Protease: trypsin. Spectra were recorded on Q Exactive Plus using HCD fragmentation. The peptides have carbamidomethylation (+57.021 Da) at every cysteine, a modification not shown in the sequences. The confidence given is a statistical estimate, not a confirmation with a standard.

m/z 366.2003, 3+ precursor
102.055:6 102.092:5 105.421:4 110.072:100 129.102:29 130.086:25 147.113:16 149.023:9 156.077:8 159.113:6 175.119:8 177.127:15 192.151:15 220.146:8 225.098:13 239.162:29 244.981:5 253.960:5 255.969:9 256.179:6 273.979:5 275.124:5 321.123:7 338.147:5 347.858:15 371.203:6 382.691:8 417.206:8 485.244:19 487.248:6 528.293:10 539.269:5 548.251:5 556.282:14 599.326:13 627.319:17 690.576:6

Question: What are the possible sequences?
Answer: VRDNAAHSVK
Estimated probability: 99%

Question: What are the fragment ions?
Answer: immonium H = 110.072, y1-H2O = 129.102, y1-NH3 = 130.086, y1 = 147.113, int. HS = 225.098, b2 = 256.179, b3 = 371.203, b7 2+ = 382.691, b8-H2O 2+ = 417.206, b4 = 485.244, b5 = 556.282, a6 = 599.326, b6 = 627.319

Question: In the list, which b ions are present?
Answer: b2, b3, b4, b5, b6 and b7.

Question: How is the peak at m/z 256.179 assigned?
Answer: The annotation at m/z 256.179 is b2, which stands for the first 2 residues (VR), charge 1+.

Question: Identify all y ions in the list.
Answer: y1.

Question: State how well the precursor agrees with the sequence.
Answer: The m/z should be 366.2001 in theory, so the error is +0.5 ppm.